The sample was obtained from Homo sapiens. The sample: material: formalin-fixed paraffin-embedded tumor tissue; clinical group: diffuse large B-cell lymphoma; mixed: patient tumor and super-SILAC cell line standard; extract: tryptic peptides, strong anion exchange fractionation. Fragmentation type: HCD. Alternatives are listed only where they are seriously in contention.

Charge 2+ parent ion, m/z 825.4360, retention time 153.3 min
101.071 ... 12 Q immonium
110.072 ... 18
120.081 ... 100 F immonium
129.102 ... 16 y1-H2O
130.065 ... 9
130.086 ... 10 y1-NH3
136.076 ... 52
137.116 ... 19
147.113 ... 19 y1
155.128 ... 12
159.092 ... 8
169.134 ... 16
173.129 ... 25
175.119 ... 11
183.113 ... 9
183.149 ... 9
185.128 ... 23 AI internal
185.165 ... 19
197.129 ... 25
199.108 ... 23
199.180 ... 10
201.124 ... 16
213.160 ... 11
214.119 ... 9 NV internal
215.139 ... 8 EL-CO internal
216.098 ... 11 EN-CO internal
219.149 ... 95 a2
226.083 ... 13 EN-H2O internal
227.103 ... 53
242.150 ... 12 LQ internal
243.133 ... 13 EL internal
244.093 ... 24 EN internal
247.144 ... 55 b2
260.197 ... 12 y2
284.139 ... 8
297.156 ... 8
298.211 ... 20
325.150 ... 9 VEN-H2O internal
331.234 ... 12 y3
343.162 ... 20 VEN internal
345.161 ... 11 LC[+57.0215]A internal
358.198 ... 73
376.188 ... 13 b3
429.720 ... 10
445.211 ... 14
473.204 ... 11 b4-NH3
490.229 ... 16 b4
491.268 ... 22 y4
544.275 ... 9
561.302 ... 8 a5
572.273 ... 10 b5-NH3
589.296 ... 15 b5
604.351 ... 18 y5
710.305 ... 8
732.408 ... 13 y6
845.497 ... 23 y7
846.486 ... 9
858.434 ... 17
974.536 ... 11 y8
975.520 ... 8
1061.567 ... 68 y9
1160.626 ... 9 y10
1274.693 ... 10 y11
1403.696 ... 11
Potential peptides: {"FVENVSELQLC[+57.0215]AIK": 0.99}
Chemical formula: C73H120N18O23S | Calculated monoisotopic mass: 1648.8494 Da | Precursor mass error: +4.8 ppm | Organism: Homo sapiens | Measured neutral mass: 1648.857 Da | Order not fixed by the main ion series: F1-V2